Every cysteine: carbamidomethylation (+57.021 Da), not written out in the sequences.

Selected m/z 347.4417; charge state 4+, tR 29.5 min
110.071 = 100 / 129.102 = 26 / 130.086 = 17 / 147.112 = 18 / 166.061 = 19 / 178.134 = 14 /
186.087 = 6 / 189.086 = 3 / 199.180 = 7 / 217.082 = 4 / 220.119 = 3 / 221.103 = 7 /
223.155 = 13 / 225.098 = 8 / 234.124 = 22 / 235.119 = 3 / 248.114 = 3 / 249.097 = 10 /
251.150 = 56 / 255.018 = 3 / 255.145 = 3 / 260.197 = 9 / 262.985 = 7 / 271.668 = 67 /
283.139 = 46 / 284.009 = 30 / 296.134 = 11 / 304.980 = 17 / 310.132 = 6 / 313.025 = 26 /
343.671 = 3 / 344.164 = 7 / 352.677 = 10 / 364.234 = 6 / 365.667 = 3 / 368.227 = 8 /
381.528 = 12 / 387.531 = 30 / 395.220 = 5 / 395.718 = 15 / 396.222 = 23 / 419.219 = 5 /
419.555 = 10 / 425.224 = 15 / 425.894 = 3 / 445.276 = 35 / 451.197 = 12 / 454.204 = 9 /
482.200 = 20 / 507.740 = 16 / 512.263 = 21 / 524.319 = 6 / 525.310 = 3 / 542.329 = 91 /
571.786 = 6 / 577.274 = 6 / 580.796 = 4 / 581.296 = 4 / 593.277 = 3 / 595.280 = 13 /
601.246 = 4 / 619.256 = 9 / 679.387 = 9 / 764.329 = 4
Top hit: LLHSEQHPGQLK
Probability: 99%
Lower-ranked matches: none in contention
Modifications: none; Precursor mass error: -2.8 ppm; Protein: Pyrroline-5-carboxylate reductase 1, mitochondrial (PYCR1, P32322); Protein's organism: Homo sapiens; Stretches of unproven order: S4-Q6, G9-Q10
Marked peaks:
147.112 → y1
260.197 → y2
445.276 → y4
542.329 → y5
271.668 → y5++
679.387 → y6
512.263 → y9++
580.796 → y10++
387.531 → y10+++
425.224 → y11+++
364.234 → b3
129.102 → y1-H2O
130.086 → y1-NH3
571.786 → y10-H2O++
199.180 → a2
186.087 → GQ internal
189.086 → SE-CO internal
217.082 → SE internal
223.155 → LH-CO internal
225.098 → HS internal
235.119 → HP internal
251.150 → LH internal
283.139 → PGQ internal
396.222 → PGQL internal
482.200 → HSEQ internal
110.071 → immonium H
581.296 → y10++ isotope

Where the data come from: The specimen is from Homo sapiens. Note that fragmentation was by HCD.